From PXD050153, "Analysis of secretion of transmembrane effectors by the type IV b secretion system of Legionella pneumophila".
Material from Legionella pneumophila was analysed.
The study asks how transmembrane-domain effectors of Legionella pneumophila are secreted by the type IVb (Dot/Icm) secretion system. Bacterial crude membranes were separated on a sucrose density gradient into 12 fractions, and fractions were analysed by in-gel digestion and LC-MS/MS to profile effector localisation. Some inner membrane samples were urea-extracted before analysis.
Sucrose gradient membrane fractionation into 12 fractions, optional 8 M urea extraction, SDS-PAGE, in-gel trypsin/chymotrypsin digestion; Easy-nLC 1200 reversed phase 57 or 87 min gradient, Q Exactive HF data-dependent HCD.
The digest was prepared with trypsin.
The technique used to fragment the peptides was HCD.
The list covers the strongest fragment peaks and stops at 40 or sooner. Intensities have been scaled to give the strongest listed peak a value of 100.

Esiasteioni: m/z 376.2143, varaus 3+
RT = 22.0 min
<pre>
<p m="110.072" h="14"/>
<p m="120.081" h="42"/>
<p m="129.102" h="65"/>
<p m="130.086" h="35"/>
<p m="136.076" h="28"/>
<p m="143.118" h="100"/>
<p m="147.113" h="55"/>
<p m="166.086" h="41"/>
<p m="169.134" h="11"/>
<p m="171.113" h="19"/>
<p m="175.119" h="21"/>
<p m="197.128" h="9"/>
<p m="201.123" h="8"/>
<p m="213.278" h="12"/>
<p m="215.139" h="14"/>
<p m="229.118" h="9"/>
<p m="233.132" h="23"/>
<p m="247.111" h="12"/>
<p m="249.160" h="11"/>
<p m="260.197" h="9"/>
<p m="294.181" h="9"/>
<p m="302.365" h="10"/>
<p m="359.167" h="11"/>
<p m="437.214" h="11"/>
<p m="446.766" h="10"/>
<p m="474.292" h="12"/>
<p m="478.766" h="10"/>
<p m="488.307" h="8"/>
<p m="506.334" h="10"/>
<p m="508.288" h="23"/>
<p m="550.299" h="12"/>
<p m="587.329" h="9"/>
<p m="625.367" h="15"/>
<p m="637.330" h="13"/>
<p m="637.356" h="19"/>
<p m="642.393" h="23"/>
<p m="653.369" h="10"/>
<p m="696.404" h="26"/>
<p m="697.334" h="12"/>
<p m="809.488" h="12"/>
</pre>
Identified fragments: 147.113 is y1 +K; 260.197 is y2 +I; 488.307 is y4 +DL; 625.367 is y5 +H; 696.404 is y6 +A; 809.488 is y7 +L; 478.766 is y8 2+ +M[+15.9949]; 171.113 is b2 +AV; 129.102 is y1-H2O; 130.086 is y1-NH3; 446.766 is y8-CH4SO 2+; 143.118 is a2; 437.214 is internal-LAHD; 110.072 is immonium H
Leading candidate: AVM[+15.9949]LAHDLIK
Match probability: 0.99
Competing matches: none found
PTMs: oxidation on M3; Chemical formula: C50H87N13O14S; Monoisotopic mass: 1125.6216 Da; Share of listed intensity explained: 48%; Precursor neutral mass: 1125.621 Da; Order not shown by the fragments: A1-V2, D7-L8